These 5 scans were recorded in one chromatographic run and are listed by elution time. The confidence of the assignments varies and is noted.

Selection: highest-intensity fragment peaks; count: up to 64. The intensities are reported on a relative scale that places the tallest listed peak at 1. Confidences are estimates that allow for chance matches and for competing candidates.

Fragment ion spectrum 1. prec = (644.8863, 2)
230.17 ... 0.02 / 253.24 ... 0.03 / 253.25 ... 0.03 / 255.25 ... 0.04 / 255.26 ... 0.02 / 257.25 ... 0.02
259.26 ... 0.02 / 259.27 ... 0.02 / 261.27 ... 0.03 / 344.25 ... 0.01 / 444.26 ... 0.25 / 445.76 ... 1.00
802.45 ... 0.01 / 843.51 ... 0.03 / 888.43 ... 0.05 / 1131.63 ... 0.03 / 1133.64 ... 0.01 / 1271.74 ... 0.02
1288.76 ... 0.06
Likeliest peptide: (tmt)-RTPEEAK(tmt), toss-up
Matched peaks:
230.17 ... 0.02 = intact tag / 253.24 ... 0.03 = unknown / 253.25 ... 0.03 = unknown / 255.25 ... 0.04 = unknown / 255.26 ... 0.02 = unknown / 257.25 ... 0.02 = unknown
259.26 ... 0.02 = unknown / 259.27 ... 0.02 = unknown / 261.27 ... 0.03 = unknown / 344.25 ... 0.01 = unknown / 444.26 ... 0.25 = unknown / 445.76 ... 1.00 = unknown
802.45 ... 0.01 = y5 / 843.51 ... 0.03 = unknown / 888.43 ... 0.05 = unknown / 1131.63 ... 0.03 = unknown / 1133.64 ... 0.01 = unknown / 1271.74 ... 0.02 = unknown
1288.76 ... 0.06 = precursor

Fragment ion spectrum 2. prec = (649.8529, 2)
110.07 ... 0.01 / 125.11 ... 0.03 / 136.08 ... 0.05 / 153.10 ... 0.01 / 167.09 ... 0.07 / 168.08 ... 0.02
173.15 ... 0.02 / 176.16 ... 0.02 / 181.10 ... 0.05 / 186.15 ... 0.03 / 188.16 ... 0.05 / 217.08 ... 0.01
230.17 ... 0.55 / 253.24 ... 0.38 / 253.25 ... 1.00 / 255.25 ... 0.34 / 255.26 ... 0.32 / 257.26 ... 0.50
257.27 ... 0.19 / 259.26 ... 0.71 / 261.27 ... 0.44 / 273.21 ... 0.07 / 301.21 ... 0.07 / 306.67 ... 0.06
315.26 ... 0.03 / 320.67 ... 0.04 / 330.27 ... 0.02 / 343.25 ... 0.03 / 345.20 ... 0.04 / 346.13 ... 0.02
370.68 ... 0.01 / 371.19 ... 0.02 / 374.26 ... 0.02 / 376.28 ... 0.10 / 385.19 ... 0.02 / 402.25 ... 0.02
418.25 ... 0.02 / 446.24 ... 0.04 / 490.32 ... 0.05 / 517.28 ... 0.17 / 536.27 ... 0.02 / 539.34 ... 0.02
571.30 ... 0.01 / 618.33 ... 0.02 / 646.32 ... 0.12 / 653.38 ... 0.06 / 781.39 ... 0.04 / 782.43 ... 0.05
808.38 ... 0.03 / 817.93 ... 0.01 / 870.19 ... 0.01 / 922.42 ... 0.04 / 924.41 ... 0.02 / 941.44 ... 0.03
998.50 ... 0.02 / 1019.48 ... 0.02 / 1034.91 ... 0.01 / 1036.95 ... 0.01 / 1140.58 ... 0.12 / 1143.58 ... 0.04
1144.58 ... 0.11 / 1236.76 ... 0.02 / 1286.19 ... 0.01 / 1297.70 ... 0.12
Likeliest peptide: (tmt)-ATDEYNK(tmt), very likely
Error: -0.6 ppm; Bond coverage: 6 of 6; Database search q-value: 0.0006; Species: Mytilus galloprovincialis
Matched peaks:
110.07 ... 0.01 = unknown / 125.11 ... 0.03 = unknown / 136.08 ... 0.05 = Y immonium / 153.10 ... 0.01 = unknown / 167.09 ... 0.07 = unknown / 168.08 ... 0.02 = unknown
173.15 ... 0.02 = unknown / 176.16 ... 0.02 = unknown / 181.10 ... 0.05 = unknown / 186.15 ... 0.03 = unknown / 188.16 ... 0.05 = unknown / 217.08 ... 0.01 = unknown
230.17 ... 0.55 = intact tag / 253.24 ... 0.38 = unknown / 253.25 ... 1.00 = unknown / 255.25 ... 0.34 = unknown / 255.26 ... 0.32 = unknown / 257.26 ... 0.50 = unknown
257.27 ... 0.19 = unknown / 259.26 ... 0.71 = unknown / 261.27 ... 0.44 = unknown / 273.21 ... 0.07 = a1 / 301.21 ... 0.07 = b1 / 306.67 ... 0.06 = unknown
315.26 ... 0.03 = unknown / 320.67 ... 0.04 = unknown / 330.27 ... 0.02 = unknown / 343.25 ... 0.03 = unknown / 345.20 ... 0.04 = unknown / 346.13 ... 0.02 = unknown
370.68 ... 0.01 = unknown / 371.19 ... 0.02 = unknown / 374.26 ... 0.02 = a2 / 376.28 ... 0.10 = y1 / 385.19 ... 0.02 = unknown / 402.25 ... 0.02 = b2
418.25 ... 0.02 = unknown / 446.24 ... 0.04 = unknown / 490.32 ... 0.05 = y2 / 517.28 ... 0.17 = b3 / 536.27 ... 0.02 = unknown / 539.34 ... 0.02 = unknown
571.30 ... 0.01 = unknown / 618.33 ... 0.02 = a4 / 646.32 ... 0.12 = b4 / 653.38 ... 0.06 = y3 / 781.39 ... 0.04 = unknown / 782.43 ... 0.05 = y4
808.38 ... 0.03 = unknown / 817.93 ... 0.01 = unknown / 870.19 ... 0.01 = unknown / 922.42 ... 0.04 = unknown / 924.41 ... 0.02 = unknown / 941.44 ... 0.03 = unknown
998.50 ... 0.02 = y6 / 1019.48 ... 0.02 = unknown / 1034.91 ... 0.01 = unknown / 1036.95 ... 0.01 = unknown / 1140.58 ... 0.12 = unknown / 1143.58 ... 0.04 = unknown
1144.58 ... 0.11 = unknown / 1236.76 ... 0.02 = unknown / 1286.19 ... 0.01 = unknown / 1297.70 ... 0.12 = unknown

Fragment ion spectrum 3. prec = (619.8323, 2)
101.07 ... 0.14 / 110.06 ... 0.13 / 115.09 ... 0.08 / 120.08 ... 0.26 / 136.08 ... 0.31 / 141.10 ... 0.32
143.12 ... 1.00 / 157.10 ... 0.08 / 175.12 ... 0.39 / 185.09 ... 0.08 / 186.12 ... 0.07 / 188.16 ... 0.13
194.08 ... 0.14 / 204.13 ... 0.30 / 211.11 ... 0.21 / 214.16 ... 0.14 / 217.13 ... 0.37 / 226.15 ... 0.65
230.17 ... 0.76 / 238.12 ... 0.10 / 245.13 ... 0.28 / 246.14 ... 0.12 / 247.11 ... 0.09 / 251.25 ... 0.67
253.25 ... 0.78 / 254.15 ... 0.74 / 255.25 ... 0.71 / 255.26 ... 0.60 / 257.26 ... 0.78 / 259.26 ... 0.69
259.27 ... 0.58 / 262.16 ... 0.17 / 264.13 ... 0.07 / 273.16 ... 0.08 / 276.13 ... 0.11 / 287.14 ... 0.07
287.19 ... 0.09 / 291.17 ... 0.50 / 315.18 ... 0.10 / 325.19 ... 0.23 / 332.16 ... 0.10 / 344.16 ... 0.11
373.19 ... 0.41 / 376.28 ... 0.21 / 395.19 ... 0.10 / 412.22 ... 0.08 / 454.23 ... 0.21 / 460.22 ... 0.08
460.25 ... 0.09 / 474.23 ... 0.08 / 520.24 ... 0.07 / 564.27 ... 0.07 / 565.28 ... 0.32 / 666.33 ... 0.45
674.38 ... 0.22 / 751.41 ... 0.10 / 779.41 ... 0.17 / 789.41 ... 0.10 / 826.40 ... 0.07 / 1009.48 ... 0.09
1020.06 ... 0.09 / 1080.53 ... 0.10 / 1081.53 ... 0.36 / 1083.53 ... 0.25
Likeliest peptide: (tmt)-GYDTLVGER, very likely
Error: -0.4 ppm; Bond coverage: 6 of 8; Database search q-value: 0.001
Matched peaks:
101.07 ... 0.14 = unknown / 110.06 ... 0.13 = unknown / 115.09 ... 0.08 = unknown / 120.08 ... 0.26 = unknown / 136.08 ... 0.31 = Y immonium / 141.10 ... 0.32 = unknown
143.12 ... 1.00 = unknown / 157.10 ... 0.08 = unknown / 175.12 ... 0.39 = y1 / 185.09 ... 0.08 = unknown / 186.12 ... 0.07 = unknown / 188.16 ... 0.13 = unknown
194.08 ... 0.14 = unknown / 204.13 ... 0.30 = unknown / 211.11 ... 0.21 = unknown / 214.16 ... 0.14 = unknown / 217.13 ... 0.37 = unknown / 226.15 ... 0.65 = unknown
230.17 ... 0.76 = intact tag / 238.12 ... 0.10 = unknown / 245.13 ... 0.28 = unknown / 246.14 ... 0.12 = unknown / 247.11 ... 0.09 = unknown / 251.25 ... 0.67 = unknown
253.25 ... 0.78 = unknown / 254.15 ... 0.74 = unknown / 255.25 ... 0.71 = unknown / 255.26 ... 0.60 = unknown / 257.26 ... 0.78 = unknown / 259.26 ... 0.69 = unknown
259.27 ... 0.58 = unknown / 262.16 ... 0.17 = unknown / 264.13 ... 0.07 = unknown / 273.16 ... 0.08 = unknown / 276.13 ... 0.11 = unknown / 287.14 ... 0.07 = y2-NH3
287.19 ... 0.09 = b1 / 291.17 ... 0.50 = unknown / 315.18 ... 0.10 = unknown / 325.19 ... 0.23 = unknown / 332.16 ... 0.10 = unknown / 344.16 ... 0.11 = y3-NH3
373.19 ... 0.41 = unknown / 376.28 ... 0.21 = unknown / 395.19 ... 0.10 = unknown / 412.22 ... 0.08 = unknown / 454.23 ... 0.21 = unknown / 460.22 ... 0.08 = unknown
460.25 ... 0.09 = y4 / 474.23 ... 0.08 = unknown / 520.24 ... 0.07 = unknown / 564.27 ... 0.07 = unknown / 565.28 ... 0.32 = b3 / 666.33 ... 0.45 = b4
674.38 ... 0.22 = y6 / 751.41 ... 0.10 = a5 / 779.41 ... 0.17 = b5 / 789.41 ... 0.10 = y7 / 826.40 ... 0.07 = unknown / 1009.48 ... 0.09 = unknown
1020.06 ... 0.09 = unknown / 1080.53 ... 0.10 = unknown / 1081.53 ... 0.36 = unknown / 1083.53 ... 0.25 = unknown

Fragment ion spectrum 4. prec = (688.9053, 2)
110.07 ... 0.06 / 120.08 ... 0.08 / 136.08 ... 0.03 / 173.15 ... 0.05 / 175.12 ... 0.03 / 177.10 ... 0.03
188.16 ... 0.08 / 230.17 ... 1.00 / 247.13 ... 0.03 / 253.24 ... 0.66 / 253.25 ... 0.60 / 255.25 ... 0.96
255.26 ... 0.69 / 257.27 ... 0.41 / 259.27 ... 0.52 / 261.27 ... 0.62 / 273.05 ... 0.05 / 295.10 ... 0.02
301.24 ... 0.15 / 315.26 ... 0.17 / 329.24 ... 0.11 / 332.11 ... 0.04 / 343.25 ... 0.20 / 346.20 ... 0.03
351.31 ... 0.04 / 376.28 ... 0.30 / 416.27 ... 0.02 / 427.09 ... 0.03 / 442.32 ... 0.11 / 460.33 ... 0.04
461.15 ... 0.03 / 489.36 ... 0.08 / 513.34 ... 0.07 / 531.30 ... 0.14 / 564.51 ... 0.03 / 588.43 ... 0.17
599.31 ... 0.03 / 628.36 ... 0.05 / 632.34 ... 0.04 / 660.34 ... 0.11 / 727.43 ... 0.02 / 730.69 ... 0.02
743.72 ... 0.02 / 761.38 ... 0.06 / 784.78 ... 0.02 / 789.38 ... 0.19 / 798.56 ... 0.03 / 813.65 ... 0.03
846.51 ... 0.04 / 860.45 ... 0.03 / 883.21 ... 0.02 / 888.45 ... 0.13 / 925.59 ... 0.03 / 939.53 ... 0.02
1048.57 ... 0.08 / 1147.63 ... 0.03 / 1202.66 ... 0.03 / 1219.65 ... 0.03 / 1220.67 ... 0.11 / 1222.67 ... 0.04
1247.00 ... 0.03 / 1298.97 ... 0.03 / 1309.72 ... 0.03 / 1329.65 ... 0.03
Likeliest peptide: (tmt)-VSDEEVIK(tmt), near certain
Error: -0.3 ppm; Bond coverage: 7 of 7; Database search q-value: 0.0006; Species: Mytilus galloprovincialis
Matched peaks:
110.07 ... 0.06 = unknown / 120.08 ... 0.08 = unknown / 136.08 ... 0.03 = unknown / 173.15 ... 0.05 = unknown / 175.12 ... 0.03 = unknown / 177.10 ... 0.03 = unknown
188.16 ... 0.08 = unknown / 230.17 ... 1.00 = intact tag / 247.13 ... 0.03 = unknown / 253.24 ... 0.66 = unknown / 253.25 ... 0.60 = unknown / 255.25 ... 0.96 = unknown
255.26 ... 0.69 = unknown / 257.27 ... 0.41 = unknown / 259.27 ... 0.52 = unknown / 261.27 ... 0.62 = unknown / 273.05 ... 0.05 = unknown / 295.10 ... 0.02 = unknown
301.24 ... 0.15 = a1 / 315.26 ... 0.17 = unknown / 329.24 ... 0.11 = b1 / 332.11 ... 0.04 = unknown / 343.25 ... 0.20 = unknown / 346.20 ... 0.03 = unknown
351.31 ... 0.04 = unknown / 376.28 ... 0.30 = y1 / 416.27 ... 0.02 = b2 / 427.09 ... 0.03 = unknown / 442.32 ... 0.11 = unknown / 460.33 ... 0.04 = unknown
461.15 ... 0.03 = unknown / 489.36 ... 0.08 = y2 / 513.34 ... 0.07 = unknown / 531.30 ... 0.14 = b3 / 564.51 ... 0.03 = unknown / 588.43 ... 0.17 = y3
599.31 ... 0.03 = unknown / 628.36 ... 0.05 = unknown / 632.34 ... 0.04 = a4 / 660.34 ... 0.11 = b4 / 727.43 ... 0.02 = unknown / 730.69 ... 0.02 = unknown
743.72 ... 0.02 = unknown / 761.38 ... 0.06 = a5 / 784.78 ... 0.02 = unknown / 789.38 ... 0.19 = b5 / 798.56 ... 0.03 = unknown / 813.65 ... 0.03 = unknown
846.51 ... 0.04 = y5 / 860.45 ... 0.03 = unknown / 883.21 ... 0.02 = unknown / 888.45 ... 0.13 = b6 / 925.59 ... 0.03 = unknown / 939.53 ... 0.02 = unknown
1048.57 ... 0.08 = y7 / 1147.63 ... 0.03 = unknown / 1202.66 ... 0.03 = unknown / 1219.65 ... 0.03 = unknown / 1220.67 ... 0.11 = unknown / 1222.67 ... 0.04 = unknown
1247.00 ... 0.03 = unknown / 1298.97 ... 0.03 = unknown / 1309.72 ... 0.03 = unknown / 1329.65 ... 0.03 = unknown

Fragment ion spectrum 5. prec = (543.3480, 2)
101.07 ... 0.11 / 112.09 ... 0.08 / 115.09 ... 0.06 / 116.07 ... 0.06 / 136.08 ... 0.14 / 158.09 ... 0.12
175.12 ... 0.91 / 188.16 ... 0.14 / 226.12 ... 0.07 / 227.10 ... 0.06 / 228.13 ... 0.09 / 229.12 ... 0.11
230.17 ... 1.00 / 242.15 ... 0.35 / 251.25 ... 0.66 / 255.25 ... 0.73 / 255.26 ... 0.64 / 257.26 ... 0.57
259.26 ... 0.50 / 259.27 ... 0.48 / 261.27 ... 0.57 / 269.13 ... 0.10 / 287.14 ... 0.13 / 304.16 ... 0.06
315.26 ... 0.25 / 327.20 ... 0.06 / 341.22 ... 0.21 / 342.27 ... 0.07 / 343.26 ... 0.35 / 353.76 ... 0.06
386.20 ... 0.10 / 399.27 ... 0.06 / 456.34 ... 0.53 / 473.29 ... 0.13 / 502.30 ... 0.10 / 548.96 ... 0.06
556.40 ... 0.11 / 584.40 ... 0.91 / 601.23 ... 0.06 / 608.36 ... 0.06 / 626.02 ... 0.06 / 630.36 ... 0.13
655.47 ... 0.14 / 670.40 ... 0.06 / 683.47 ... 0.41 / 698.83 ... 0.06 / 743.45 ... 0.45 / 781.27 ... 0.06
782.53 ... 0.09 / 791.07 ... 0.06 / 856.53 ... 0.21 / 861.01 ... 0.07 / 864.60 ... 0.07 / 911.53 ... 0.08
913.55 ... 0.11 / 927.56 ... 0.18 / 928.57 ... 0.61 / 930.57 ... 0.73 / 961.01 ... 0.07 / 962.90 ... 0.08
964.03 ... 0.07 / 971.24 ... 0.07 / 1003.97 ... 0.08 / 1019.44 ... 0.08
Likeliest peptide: (tmt)-ILQVVER, near certain
Error: +0.7 ppm; Bond coverage: 6 of 6; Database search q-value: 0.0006; Species: Mytilus galloprovincialis
Matched peaks:
101.07 ... 0.11 = Q immonium / 112.09 ... 0.08 = R-NH3 immonium / 115.09 ... 0.06 = unknown / 116.07 ... 0.06 = unknown / 136.08 ... 0.14 = unknown / 158.09 ... 0.12 = y1-NH3
175.12 ... 0.91 = y1 / 188.16 ... 0.14 = unknown / 226.12 ... 0.07 = unknown / 227.10 ... 0.06 = unknown / 228.13 ... 0.09 = unknown / 229.12 ... 0.11 = unknown
230.17 ... 1.00 = intact tag / 242.15 ... 0.35 = unknown / 251.25 ... 0.66 = unknown / 255.25 ... 0.73 = unknown / 255.26 ... 0.64 = unknown / 257.26 ... 0.57 = unknown
259.26 ... 0.50 = unknown / 259.27 ... 0.48 = unknown / 261.27 ... 0.57 = unknown / 269.13 ... 0.10 = unknown / 287.14 ... 0.13 = y2-NH3 / 304.16 ... 0.06 = y2
315.26 ... 0.25 = a1 / 327.20 ... 0.06 = int QVV / 341.22 ... 0.21 = int LQV / 342.27 ... 0.07 = unknown / 343.26 ... 0.35 = b1 / 353.76 ... 0.06 = unknown
386.20 ... 0.10 = y3-NH3 / 399.27 ... 0.06 = unknown / 456.34 ... 0.53 = b2 / 473.29 ... 0.13 = unknown / 502.30 ... 0.10 = y4 / 548.96 ... 0.06 = unknown
556.40 ... 0.11 = a3 / 584.40 ... 0.91 = b3 / 601.23 ... 0.06 = unknown / 608.36 ... 0.06 = unknown / 626.02 ... 0.06 = unknown / 630.36 ... 0.13 = y5
655.47 ... 0.14 = a4 / 670.40 ... 0.06 = unknown / 683.47 ... 0.41 = b4 / 698.83 ... 0.06 = unknown / 743.45 ... 0.45 = y6 / 781.27 ... 0.06 = unknown
782.53 ... 0.09 = b5 / 791.07 ... 0.06 = unknown / 856.53 ... 0.21 = unknown / 861.01 ... 0.07 = unknown / 864.60 ... 0.07 = unknown / 911.53 ... 0.08 = unknown
913.55 ... 0.11 = unknown / 927.56 ... 0.18 = unknown / 928.57 ... 0.61 = unknown / 930.57 ... 0.73 = unknown / 961.01 ... 0.07 = unknown / 962.90 ... 0.08 = unknown
964.03 ... 0.07 = unknown / 971.24 ... 0.07 = unknown / 1003.97 ... 0.08 = unknown / 1019.44 ... 0.08 = unknown

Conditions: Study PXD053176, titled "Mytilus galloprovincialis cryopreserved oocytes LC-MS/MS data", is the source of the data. The sample originates from Mytilus galloprovincialis. Recorded for this sample: material: oocytes; multiplexed conditions: seawater control, DMSO 1.5 M, ethylene glycol 1.5 M, each cryoprotectant with flash freezing or monitored slow freezing; fraction: 2. The digest was prepared with trypsin. Spectra were acquired on LTQ Orbitrap Elite.